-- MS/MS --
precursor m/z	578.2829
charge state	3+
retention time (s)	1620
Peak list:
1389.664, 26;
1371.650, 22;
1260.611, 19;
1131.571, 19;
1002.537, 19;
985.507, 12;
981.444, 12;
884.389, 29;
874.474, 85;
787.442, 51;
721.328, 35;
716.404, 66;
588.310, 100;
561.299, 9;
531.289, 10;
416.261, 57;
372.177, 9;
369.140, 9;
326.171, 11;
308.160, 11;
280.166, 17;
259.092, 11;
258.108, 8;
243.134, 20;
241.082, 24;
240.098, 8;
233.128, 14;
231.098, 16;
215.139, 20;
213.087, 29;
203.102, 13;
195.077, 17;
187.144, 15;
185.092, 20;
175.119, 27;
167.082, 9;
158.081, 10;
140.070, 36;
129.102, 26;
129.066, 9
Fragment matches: y_1 +R 175.12, y_3 +LQ 416.26, y_4 +D 531.29, y_5 +G 588.31, y_6 +K 716.40, y_7 +A 787.44, y_8 +S 874.47, y_9 +Q 1002.54, y_10 +E 1131.57, y_11 +E 1260.61, y_12 +E 1389.66, b_2 +ET 231.10, y_9-NH3 985.51, y_12-H2O 1371.65, b_2-H2O 213.09, b_3-H2O 326.17, a_2 203.10, int(TL-CO) 187.14, int(TL) 215.14, int(EQ-H2O) 240.10, int(EE-H2O) 241.08, int(LE) 243.13, int(EQ) 258.11, int(EE) 259.09, int(LEE) 372.18
Ranked matches:
- ETLEEEQSAKGDLQR	0.99
Modified residues: none; Molecular formula: C70H117N21O30; Theoretical neutral mass: 1731.8275 Da; Mass error: -0.4 ppm; Explained intensity: 73%
Probably co-isolated: SSPYC(cam)TDVAR (2+, m/z 578.26): y_5 561.30, y_6 721.33, y_7 884.39, y_8 981.44

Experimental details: This sample is of Schistosoma mansoni origin. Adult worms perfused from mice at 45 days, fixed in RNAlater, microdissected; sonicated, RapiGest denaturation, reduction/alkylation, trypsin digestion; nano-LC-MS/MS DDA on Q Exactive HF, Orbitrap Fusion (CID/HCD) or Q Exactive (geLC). Proteins were cut into peptides with trypsin.